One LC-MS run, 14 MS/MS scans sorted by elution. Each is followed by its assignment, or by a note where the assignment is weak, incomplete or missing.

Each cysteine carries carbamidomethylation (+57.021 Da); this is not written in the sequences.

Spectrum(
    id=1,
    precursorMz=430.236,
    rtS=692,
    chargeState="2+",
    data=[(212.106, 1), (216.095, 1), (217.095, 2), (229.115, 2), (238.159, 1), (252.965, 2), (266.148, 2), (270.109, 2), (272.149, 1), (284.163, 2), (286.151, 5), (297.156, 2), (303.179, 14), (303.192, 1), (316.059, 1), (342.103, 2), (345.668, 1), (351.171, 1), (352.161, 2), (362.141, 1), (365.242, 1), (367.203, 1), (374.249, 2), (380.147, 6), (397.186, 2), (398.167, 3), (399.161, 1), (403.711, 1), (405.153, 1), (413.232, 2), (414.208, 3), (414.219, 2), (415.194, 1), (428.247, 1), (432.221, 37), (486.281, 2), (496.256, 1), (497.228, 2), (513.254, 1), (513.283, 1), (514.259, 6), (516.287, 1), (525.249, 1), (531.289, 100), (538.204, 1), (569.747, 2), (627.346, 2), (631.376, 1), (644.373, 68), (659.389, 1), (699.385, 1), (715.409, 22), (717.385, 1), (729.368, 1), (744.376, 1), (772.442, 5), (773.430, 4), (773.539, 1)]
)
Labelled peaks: 303.18 is y2 +QR, 432.22 is y3 +E, 531.29 is y4 +V, 266.15 is y4 2+, 644.37 is y5 +L, 715.41 is y6 +A, 772.44 is y7 +G, 216.10 is b3 +SGA, 428.25 is b5 +LV, 286.15 is y2-NH3, 414.21 is y3-H2O, 415.19 is y3-NH3, 513.28 is y4-H2O, 514.26 is y4-NH3, 627.35 is y5-NH3
Suggested sequence: SGALVEQR
Estimated probability: 0.99
Chemical formula: C35H62N12O13; Explained intensity: 79%; Bonds covered: 6 of 7; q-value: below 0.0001; Organism: Brucella abortus

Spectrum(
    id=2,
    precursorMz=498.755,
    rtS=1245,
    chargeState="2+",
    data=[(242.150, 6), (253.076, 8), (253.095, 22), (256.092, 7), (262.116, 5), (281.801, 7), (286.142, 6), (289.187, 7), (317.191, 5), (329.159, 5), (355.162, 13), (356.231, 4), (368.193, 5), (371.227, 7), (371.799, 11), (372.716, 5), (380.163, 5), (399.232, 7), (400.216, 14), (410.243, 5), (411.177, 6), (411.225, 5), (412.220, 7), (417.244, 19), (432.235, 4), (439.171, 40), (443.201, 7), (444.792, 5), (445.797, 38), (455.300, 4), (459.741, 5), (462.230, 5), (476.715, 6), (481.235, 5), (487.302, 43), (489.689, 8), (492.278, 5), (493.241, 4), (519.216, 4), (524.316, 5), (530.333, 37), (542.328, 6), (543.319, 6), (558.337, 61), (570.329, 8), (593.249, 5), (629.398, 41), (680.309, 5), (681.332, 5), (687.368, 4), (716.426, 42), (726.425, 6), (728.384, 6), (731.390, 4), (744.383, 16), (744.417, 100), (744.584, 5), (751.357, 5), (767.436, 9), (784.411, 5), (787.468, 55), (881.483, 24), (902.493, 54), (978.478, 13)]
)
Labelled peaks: 317.19 is y3 +AAR, 487.30 is y5 +GL, 558.34 is y6 +A, 744.42 is y7 +W, 372.72 is y7 2+, 881.48 is y8 +H, 253.10 is b2 +DH, 439.17 is b3 +W, 680.31 is b6 +AGL, 751.36 is b7 +A, 411.18 is a3, 242.15 is internal-AGL
Suggested sequence: DHWAGLAAR
Estimated probability: 0.99
Chemical formula: C44H65N15O12; Explained intensity: 36%; Bonds covered: 6 of 8; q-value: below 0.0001; Organism: Brucella abortus

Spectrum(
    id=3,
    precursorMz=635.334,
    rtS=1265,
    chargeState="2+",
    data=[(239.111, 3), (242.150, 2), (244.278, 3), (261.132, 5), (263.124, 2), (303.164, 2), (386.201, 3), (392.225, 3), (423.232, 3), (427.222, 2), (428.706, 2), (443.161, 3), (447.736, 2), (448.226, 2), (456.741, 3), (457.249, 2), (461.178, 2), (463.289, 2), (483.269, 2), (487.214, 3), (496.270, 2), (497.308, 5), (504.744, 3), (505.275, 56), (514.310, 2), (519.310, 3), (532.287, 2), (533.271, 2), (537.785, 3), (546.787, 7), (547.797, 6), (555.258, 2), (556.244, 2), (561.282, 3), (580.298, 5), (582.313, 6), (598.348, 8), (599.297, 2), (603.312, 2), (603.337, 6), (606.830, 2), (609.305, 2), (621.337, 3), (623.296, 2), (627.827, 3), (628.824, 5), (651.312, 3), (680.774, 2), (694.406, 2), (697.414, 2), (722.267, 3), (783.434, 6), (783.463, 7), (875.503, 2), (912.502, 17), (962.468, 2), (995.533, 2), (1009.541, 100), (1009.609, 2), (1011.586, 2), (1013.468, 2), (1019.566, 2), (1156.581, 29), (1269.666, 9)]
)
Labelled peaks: 783.43 is y7, 392.23 is y7 2+, 912.50 is y8 +E, 456.74 is y8 2+, 1009.54 is y9 +P, 505.28 is y9 2+, 1156.58 is y10 +M[Oxidation], 487.21 is b4, 447.74 is y8-H2O 2+, 496.27 is y9-H2O 2+, 556.24 is b5-H2O, 603.34 is prec-CH4SO 2+, 239.11 is internal-TH, 423.23 is internal-THLA
Suggested sequence: IM[Oxidation]PESVTHLAR
Estimated probability: 0.90
Chemical formula: C54H92N16O17S; Explained intensity: 60%; Bonds covered: 4 of 10; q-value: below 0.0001; Organism: Brucella abortus

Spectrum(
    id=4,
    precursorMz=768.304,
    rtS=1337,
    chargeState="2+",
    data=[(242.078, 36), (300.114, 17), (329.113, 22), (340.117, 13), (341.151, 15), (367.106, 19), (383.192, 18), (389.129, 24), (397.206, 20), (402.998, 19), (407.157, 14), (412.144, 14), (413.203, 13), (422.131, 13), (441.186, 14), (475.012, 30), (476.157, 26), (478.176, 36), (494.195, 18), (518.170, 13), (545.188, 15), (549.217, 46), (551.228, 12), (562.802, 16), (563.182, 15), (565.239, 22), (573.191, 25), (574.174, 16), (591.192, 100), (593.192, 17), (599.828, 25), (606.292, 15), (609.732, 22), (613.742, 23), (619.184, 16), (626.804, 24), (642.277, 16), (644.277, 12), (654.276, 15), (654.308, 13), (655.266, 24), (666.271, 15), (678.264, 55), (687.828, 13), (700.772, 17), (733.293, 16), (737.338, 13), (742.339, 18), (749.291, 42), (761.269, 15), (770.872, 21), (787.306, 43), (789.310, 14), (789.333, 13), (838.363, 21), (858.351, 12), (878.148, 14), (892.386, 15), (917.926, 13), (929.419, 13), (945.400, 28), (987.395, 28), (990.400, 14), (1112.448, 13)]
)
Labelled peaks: 478.18 is y5, 549.22 is y6 +A, 678.26 is y7 +E, 749.29 is y8 +A, 945.40 is y10 +PV, 591.19 is b6, 787.31 is b8 +PV, 858.35 is b9 +A, 987.40 is b10 +E, 389.13 is y4-H2O, 242.08 is b3-H2O, 413.20 is internal-DTPV
Suggested sequence: DSGDDTPVAEAADSDA
Estimated probability: 0.90
Chemical formula: C59H90N16O32; Explained intensity: 34%; Bonds covered: 5 of 15; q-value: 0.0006; Organism: Brucella abortus

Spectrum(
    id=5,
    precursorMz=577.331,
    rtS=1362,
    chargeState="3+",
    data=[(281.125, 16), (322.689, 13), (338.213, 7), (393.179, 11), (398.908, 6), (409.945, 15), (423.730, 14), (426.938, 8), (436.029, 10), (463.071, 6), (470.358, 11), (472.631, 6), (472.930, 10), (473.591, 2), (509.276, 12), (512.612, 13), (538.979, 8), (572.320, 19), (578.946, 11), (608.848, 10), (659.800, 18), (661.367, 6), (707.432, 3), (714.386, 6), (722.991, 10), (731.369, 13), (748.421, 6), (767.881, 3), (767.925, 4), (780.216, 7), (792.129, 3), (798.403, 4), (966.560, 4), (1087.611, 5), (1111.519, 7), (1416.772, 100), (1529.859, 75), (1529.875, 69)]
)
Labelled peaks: 572.32 is y5, 714.39 is y7 +AA, 1416.77 is y14, 472.93 is y14 3+, 1529.86 is y15 +L, 1087.61 is b11
Suggested sequence: TVLPPRPAPSAAPNSVR
Estimated probability: 0.85
Chemical formula: C76H128N24O22; Explained intensity: 39%; Bonds covered: 5 of 16; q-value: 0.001; Organism: Brucella abortus

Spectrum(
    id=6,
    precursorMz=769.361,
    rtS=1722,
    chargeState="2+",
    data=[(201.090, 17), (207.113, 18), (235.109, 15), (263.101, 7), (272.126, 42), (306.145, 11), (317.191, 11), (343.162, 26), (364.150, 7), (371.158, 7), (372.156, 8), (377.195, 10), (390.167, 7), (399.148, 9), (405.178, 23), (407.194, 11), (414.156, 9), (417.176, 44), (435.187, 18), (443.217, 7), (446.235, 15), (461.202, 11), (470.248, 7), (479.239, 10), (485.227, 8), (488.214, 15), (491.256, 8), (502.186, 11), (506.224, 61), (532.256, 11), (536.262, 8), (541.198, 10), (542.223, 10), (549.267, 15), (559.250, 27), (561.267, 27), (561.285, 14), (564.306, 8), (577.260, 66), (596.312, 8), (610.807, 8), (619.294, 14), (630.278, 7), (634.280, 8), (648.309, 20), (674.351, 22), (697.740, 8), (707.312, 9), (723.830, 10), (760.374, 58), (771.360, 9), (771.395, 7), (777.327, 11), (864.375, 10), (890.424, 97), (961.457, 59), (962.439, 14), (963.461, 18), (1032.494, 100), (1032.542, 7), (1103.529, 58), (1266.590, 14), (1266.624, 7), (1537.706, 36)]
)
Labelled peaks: 317.19 is y3 +AAR, 446.24 is y4 +E, 561.27 is y5 +D, 674.35 is y6 +L, 890.42 is y8 +ES, 961.46 is y9 +A, 1032.49 is y10 +A, 1103.53 is y11 +A, 1266.59 is y12 +Y, 201.09 is b2 +EA, 272.13 is b3 +A, 435.19 is b4 +Y, 506.22 is b5 +A, 577.26 is b6 +A, 648.31 is b7 +A, 777.33 is b8 +E, 864.38 is b9 +S, 417.18 is b4-H2O, 488.21 is b5-H2O, 559.25 is b6-H2O, 630.28 is b7-H2O, 407.19 is a4, 549.27 is a6, 1537.71 is prec, 207.11 is internal-AY-CO, 235.11 is internal-AY, 306.15 is internal-AAY, 343.16 is internal-AAAE
Suggested sequence: EAAYAAAESLDEAAR
Estimated probability: 0.99
Chemical formula: C64H100N18O26; Explained intensity: 69%; Bonds covered: 11 of 14; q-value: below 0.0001; Organism: Brucella abortus

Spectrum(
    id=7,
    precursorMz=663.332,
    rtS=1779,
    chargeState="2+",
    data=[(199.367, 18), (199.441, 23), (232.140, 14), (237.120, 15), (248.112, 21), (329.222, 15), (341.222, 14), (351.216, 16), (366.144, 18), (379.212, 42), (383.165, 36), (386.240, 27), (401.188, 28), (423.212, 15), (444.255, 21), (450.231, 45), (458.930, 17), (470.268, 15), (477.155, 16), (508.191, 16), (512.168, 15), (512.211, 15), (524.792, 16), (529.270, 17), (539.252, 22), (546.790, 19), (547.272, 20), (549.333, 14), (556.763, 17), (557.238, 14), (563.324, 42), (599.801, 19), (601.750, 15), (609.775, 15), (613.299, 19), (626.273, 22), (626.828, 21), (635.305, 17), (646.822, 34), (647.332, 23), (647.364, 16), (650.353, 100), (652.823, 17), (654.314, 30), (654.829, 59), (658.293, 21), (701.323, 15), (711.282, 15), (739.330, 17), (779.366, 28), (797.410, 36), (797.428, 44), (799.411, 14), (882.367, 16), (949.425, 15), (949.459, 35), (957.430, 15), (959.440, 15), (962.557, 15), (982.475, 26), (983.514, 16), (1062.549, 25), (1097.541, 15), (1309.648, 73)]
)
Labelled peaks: 450.23 is y4, 563.32 is y5 +I, 650.35 is y6 +S, 797.43 is y7 +F, 386.24 is y4-CH4SO, 547.27 is y10-NH3 2+, 383.17 is b4-H2O, 512.21 is b5-NH3, 658.29 is b6-H2O, 654.31 is prec-H2O 2+, 654.83 is prec-NH3 2+
Suggested sequence: QSQGQFSIGVM[Oxidation]K
Estimated probability: 0.90
Chemical formula: C56H92N16O19S; Explained intensity: 29%; Bonds covered: 4 of 11; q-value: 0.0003; Organism: Brucella abortus

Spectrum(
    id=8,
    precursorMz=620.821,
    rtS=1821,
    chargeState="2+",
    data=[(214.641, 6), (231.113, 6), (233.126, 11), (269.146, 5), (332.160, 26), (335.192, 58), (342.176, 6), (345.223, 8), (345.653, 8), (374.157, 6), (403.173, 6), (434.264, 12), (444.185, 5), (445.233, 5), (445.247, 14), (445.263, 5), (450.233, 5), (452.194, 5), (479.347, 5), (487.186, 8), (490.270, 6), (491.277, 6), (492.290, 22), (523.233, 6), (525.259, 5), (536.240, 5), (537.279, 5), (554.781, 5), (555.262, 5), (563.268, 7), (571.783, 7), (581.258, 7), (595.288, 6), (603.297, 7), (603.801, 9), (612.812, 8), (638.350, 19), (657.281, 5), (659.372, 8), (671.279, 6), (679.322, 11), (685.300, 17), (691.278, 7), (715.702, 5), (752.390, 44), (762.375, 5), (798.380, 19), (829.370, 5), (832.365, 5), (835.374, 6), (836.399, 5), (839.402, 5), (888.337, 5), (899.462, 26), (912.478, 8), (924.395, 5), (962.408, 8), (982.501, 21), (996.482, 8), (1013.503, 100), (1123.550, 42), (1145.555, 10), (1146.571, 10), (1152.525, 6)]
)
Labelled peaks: 335.19 is y3 +STK, 434.26 is y4 +V, 491.28 is y5 +G, 638.35 is y6 +F, 752.39 is y7 +N, 899.46 is y8 +F, 450.23 is y8 2+, 1013.50 is y9 +N, 342.18 is b3 +VQN, 603.30 is b5 +FN, 996.48 is y9-NH3, 1123.55 is y10-H2O, 523.23 is internal-NFNF
Suggested sequence: VQNFNFGVSTK
Estimated probability: 0.99
Chemical formula: C56H85N15O17; Explained intensity: 45%; Bonds covered: 7 of 10; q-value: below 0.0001; Organism: Brucella abortus

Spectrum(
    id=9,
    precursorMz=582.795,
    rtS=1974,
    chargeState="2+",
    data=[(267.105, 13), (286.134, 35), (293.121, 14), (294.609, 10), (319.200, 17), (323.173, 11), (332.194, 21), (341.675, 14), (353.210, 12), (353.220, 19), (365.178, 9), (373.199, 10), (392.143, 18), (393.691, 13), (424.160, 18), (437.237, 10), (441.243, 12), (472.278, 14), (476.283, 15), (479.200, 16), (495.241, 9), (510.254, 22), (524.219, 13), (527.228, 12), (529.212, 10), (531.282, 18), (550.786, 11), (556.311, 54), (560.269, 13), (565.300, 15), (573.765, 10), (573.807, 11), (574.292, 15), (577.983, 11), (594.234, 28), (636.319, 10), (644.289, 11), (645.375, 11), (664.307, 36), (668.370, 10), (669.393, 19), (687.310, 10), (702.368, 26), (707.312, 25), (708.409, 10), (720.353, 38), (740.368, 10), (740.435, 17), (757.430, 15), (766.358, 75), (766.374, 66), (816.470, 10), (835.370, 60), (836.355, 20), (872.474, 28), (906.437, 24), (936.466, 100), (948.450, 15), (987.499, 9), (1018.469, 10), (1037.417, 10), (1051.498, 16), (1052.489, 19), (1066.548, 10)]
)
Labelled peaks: 766.36 is y6, 936.47 is y8 +GI, 1051.50 is y9 +D, 286.13 is b3 +IDG, 1018.47 is b9, 987.50 is y9-CH4SO
Suggested sequence: IDGITEEIM[Oxidation]K
Estimated probability: 0.99
Chemical formula: C49H85N11O19S; Explained intensity: 19%; Bonds covered: 5 of 9; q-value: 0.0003; Organism: Brucella abortus
Probably mixed in: AFLGALDGSCR/2 at m/z 583.78, with 332.19 is b3, 479.20 is y4, 707.31 is y6, 835.37 is y8, 948.45 is y9

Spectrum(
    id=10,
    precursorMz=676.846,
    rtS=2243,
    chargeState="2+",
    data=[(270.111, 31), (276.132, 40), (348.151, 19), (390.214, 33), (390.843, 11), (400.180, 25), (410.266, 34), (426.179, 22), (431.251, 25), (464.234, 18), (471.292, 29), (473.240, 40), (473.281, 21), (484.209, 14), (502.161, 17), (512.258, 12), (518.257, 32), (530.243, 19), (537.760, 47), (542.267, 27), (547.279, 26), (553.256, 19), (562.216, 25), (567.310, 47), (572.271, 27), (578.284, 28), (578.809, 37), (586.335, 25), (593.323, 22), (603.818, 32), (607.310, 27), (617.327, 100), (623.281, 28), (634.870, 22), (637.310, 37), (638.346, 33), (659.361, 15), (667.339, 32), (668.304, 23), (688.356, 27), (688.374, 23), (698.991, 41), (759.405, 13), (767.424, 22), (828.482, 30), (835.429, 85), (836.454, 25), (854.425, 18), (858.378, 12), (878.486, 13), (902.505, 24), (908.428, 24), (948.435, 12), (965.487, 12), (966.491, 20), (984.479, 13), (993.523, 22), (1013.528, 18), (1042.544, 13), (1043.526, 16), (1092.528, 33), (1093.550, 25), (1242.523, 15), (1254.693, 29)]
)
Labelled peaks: 617.33 is y7, 688.36 is y8 +A, 835.43 is y9 +F, 1092.53 is y11 +QE, 518.26 is b4, 537.76 is y11-H2O 2+
Suggested sequence: FIQEFAGLGGDAK
Estimated probability: 0.90
Chemical formula: C62H93N15O19; Explained intensity: 19%; Bonds covered: 4 of 12; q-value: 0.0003; Organism: Brucella abortus

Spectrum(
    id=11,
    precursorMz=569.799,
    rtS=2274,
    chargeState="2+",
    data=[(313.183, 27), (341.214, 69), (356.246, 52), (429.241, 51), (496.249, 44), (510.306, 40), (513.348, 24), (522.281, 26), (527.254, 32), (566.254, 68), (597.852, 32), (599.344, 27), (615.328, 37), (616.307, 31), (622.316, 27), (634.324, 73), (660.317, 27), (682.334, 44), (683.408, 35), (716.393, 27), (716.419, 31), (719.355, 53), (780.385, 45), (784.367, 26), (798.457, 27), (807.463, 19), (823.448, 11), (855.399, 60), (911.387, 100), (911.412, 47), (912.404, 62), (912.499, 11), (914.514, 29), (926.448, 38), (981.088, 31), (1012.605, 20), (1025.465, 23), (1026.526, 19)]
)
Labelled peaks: 566.25 is y4, 784.37 is y6 +AF, 855.40 is y7 +A, 926.45 is y8 +A
Suggested sequence: LVAAAFDEFR
Estimated probability: 0.90
Chemical formula: C53H79N13O15; Explained intensity: 13%; Bonds covered: 4 of 9; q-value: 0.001; Organism: Brucella abortus

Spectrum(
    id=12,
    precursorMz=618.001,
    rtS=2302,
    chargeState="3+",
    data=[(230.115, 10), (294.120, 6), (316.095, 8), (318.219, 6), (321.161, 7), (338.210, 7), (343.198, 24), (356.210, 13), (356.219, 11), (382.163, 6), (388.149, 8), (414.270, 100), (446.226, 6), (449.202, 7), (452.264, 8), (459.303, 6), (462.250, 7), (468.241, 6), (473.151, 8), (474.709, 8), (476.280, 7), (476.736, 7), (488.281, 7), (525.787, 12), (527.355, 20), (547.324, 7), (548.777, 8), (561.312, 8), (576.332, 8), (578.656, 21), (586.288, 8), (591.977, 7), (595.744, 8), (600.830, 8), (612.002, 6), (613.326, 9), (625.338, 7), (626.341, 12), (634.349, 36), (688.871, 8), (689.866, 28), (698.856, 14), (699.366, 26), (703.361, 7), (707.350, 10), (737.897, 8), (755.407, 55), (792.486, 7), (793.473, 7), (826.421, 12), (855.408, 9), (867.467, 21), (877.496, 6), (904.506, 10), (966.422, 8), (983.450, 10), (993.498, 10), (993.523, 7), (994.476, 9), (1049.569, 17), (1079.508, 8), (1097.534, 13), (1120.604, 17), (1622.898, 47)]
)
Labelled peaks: 414.27 is y4, 527.36 is y5 +I, 792.49 is y7 +HQ, 1049.57 is y9 +EQ, 1120.60 is y10 +A, 634.35 is y11 2+ +F, 698.86 is y12 2+ +E, 755.41 is y13 2+ +L, 1622.90 is y14 +L, 230.12 is b2 +TQ, 343.20 is b3 +L, 452.26 is y8-NH3 2+, 625.34 is y11-H2O 2+, 689.87 is y12-H2O 2+, 867.47 is y15-NH3 2+, 612.00 is prec-H2O 3+, 338.21 is internal-LLE-H2O, 356.22 is internal-LLE
Suggested sequence: TQLLEFAEQHQIPVAK
Estimated probability: 0.99
Chemical formula: C84H134N22O25; Explained intensity: 52%; Bonds covered: 9 of 15; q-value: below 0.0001; Organism: Brucella abortus

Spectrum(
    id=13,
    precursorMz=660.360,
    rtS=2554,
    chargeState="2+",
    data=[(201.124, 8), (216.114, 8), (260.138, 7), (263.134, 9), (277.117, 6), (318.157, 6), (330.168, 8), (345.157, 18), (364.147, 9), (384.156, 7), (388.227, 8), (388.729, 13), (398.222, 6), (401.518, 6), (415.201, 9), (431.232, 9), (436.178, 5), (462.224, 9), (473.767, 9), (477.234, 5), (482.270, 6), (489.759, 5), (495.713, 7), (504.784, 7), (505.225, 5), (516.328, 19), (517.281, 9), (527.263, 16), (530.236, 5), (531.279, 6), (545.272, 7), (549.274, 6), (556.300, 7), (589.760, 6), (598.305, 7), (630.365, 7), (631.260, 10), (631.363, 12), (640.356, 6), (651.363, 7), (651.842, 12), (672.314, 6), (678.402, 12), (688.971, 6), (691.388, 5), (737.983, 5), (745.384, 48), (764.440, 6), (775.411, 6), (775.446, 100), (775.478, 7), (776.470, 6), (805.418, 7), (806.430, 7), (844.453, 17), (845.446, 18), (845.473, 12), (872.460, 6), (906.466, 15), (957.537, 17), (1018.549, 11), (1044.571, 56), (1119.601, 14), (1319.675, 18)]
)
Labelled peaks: 678.40 is y6, 775.45 is y7 +P, 388.23 is y7 2+, 1018.55 is y9 +GW, 1119.60 is y10 +T, 201.12 is b2 +TV, 545.27 is b5 +TGW, 527.26 is b5-H2O, 517.28 is a5, 651.36 is prec-H2O 2+, 651.84 is prec-NH3 2+, 345.16 is internal-TGW
Suggested sequence: TVTGWPVGTFVR
Estimated probability: 0.90
Chemical formula: C62H94N16O16; Explained intensity: 30%; Bonds covered: 4 of 11; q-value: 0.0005; Organism: Brucella abortus
Probably mixed in: FESLVDDLVQR/2 at m/z 660.84, with 277.12 is b2, 477.23 is b4, 745.38 is y6, 844.45 is y7, 957.54 is y8, 1044.57 is y9

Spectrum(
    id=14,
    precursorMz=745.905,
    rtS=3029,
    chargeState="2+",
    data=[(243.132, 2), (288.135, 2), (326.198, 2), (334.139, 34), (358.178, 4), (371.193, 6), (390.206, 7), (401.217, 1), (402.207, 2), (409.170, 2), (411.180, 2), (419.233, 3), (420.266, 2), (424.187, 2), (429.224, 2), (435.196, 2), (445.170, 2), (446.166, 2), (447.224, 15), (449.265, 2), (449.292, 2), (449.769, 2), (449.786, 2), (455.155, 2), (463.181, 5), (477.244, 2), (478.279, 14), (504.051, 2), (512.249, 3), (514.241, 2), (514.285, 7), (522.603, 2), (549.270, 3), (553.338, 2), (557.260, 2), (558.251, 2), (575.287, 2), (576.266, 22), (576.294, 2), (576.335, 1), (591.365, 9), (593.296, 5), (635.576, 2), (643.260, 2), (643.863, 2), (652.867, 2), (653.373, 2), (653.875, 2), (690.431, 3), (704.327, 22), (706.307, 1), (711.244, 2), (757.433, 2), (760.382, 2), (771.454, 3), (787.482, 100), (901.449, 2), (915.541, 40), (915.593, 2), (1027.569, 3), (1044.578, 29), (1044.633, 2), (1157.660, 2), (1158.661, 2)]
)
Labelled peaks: 1044.58 is y8, 1157.66 is y9 +I, 334.14 is b3 +FEG, 447.22 is b4 +I
Suggested sequence: FEGIFRQHMVVK
Estimated probability: 0.70

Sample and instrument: In terms of species, the sample is from Brucella abortus. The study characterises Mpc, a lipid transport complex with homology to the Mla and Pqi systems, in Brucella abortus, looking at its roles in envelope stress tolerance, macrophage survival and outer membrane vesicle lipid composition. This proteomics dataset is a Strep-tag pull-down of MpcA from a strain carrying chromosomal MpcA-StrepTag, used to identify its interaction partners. Sample details: material: cell lysate; extract: Strep-tag affinity pull-down of MpcA (MagStrep XT beads). Proteins were subjected to digestion with trypsin. The experiment used timsTOF Pro as its mass spectrometer.